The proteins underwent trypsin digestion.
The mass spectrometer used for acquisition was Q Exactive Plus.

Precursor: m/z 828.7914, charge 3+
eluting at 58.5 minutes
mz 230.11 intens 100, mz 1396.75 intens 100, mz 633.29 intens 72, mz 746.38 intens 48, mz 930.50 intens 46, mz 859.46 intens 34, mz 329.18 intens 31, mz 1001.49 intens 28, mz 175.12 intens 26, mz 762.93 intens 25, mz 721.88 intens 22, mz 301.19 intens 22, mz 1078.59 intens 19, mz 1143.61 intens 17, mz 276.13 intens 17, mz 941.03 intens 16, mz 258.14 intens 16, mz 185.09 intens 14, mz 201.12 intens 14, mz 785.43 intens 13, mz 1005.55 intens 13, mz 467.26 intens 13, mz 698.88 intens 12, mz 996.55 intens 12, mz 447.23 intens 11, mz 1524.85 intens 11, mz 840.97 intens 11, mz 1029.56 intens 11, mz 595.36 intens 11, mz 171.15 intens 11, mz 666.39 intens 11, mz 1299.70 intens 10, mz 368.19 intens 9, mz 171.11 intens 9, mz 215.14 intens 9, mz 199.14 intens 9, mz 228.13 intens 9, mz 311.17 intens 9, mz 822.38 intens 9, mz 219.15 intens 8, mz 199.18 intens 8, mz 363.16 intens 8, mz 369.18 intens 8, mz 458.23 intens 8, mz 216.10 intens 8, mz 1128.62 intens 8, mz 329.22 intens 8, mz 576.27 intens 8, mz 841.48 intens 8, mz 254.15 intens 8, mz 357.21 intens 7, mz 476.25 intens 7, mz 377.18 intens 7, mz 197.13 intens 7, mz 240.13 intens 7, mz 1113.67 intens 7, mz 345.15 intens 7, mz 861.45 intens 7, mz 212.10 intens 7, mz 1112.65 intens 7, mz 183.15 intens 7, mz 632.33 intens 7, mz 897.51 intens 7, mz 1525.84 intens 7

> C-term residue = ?
R (arginine).

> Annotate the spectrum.
175.12 y(1)
447.23 y(4)
576.27 y(5)
633.29 y(6)
746.38 y(7)
859.46 y(8)
930.50 y(9)
1029.56 y(10)
1143.61 y(11)
1299.70 y(13)
1396.75 y(14)
698.88 y(14)^2+
1524.85 y(15)
762.93 y(15)^2+
840.97 y(17)^2+
897.51 y(18)^2+
941.03 y(19)^2+
1078.59 y(21)^2+
230.11 b(3)
329.18 b(4)
476.25 b(5)
861.45 b(9)
996.55 y(20)-NH3^2+
212.10 b(3)-H2O
311.17 b(4)-H2O
458.23 b(5)-H2O
301.19 a(4)
171.11 internal-AV
201.12 internal-SL
216.10 internal-QS
240.13 internal-SLG-H2O
254.15 internal-PGV
258.14 internal-SLG
276.13 internal-FQ
345.15 internal-FQS-H2O
357.21 internal-SLGV
363.16 internal-FQS
368.19 internal-PGVN
467.26 internal-PGVNV

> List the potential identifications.
1. SAAVFQSLGVKPGVNVAILGENSAR (prob. 99%)

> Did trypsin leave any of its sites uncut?
The peptide contains none.

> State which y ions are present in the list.
y1, y4, y5, y6, y7, y8, y9, y10, y11, y13, y14, y15, y17, y18, y19 and y21.

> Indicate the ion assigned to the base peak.
m/z 230.11 represents b(3), namely the first 3 residues (SAA), charge 1+.